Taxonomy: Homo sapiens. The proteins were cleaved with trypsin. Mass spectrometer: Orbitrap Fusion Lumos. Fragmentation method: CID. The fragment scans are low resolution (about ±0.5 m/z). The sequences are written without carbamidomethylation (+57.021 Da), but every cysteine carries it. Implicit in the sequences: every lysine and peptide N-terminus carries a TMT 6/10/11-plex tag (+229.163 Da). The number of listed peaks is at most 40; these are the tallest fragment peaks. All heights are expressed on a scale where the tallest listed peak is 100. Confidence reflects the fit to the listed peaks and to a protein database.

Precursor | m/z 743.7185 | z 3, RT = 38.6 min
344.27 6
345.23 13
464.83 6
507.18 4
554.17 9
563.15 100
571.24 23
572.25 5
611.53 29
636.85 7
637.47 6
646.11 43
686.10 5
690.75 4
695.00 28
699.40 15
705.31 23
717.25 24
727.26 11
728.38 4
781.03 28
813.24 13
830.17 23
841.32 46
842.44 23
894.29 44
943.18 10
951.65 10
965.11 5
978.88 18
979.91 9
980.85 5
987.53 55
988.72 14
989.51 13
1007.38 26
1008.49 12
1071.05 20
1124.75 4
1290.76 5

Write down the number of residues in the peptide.
A total of 15 residues.

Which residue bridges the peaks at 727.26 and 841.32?
The observed gap, 114.06, agrees with the residue mass of asparagine (N), 114.04.

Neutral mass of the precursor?
Take the m/z, subtract 1.00728, multiply what remains by 3, and you get 2228.134 Da.

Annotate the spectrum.
y3 = 345.23; y5 = 571.24; y6++ = 464.83; y8 = 1124.75; y8++ = 563.15; y10++ = 695.00; b1 = 344.27; b2 = 507.18; b4 = 727.26; b5 = 841.32; b10++ = 830.17; b12++ = 943.18; y9-H2O++ = 637.47; y10-H3PO4 = 1290.76; b7-H3PO4 = 1007.38; b10-H3PO4++ = 781.03; b14-H3PO4++ = 978.88; a4 = 699.40; y9++ or y10-H3PO4++ = 646.11; y13-H3PO4++ or a5 = 813.24; b12-H3PO4++ or y14-H3PO4++ = 894.29; y5 iso1 = 572.25; b4 iso1 = 728.38; b5 iso1 = 842.44; b7-H3PO4 iso1 = 1008.49

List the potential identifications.
1. NYGYNPS(ph)PVKPEGLR | high